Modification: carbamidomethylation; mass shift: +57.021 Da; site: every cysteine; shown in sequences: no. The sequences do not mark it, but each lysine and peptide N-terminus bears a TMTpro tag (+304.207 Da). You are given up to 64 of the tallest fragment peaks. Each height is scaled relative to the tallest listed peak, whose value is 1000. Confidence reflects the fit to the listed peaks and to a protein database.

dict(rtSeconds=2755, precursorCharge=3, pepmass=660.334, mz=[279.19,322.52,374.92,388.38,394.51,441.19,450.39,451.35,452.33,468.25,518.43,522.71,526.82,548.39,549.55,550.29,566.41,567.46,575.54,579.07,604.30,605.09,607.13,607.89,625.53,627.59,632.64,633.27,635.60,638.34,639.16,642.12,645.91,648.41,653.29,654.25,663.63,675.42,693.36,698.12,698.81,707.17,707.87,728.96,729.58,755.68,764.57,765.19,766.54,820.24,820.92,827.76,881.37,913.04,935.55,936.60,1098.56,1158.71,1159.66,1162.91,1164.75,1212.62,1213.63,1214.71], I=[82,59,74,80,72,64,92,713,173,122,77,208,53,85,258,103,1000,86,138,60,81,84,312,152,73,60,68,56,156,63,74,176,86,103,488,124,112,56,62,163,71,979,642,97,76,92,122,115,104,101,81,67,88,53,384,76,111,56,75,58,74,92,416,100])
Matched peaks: [(451.35, "y1"), (566.41, "y2"), (653.29, "y3"), (766.54, "y4"), (522.71, "y6^2+"), (1159.66, "y7"), (604.30, "b3"), (935.55, "b6"), (468.25, "b6^2+"), (1098.56, "b7"), (1213.63, "b8"), (607.13, "b8^2+"), (707.17, "b10^2+"), (765.19, "b11^2+"), (548.39, "y2-H2O"), (452.33, "y1 iso1"), (567.46, "y2 iso1"), (654.25, "y3 iso1"), (936.60, "b6 iso1"), (1214.71, "b8 iso1")]
Top hit: NNAS[+27.9949]TDYDLSDK
Reliability: 0.50
Close rivals: NNAST[+27.9949]DYDLSDK (confidence 0.40)
Too few site-determining ions to place the modification firmly.
Observed mass: 1977.980 Da

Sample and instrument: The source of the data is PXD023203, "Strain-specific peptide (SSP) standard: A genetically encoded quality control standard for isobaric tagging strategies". Taxon: Mus musculus. Sample conditions: material: liver; mixed channels: liver from 8 mouse strains (129S1/SvImJ, A/J, C57BL/6J, CAST/EiJ, NOD/ShiLtJ, NZO/HlLtJ, PWK/PhJ, WSB/EiJ). The proteins underwent trypsin digestion. The peptide ions were fragmented by CID; the mass spectrometer was Orbitrap Eclipse. MS2 resolution: low (0.5 m/z tolerance).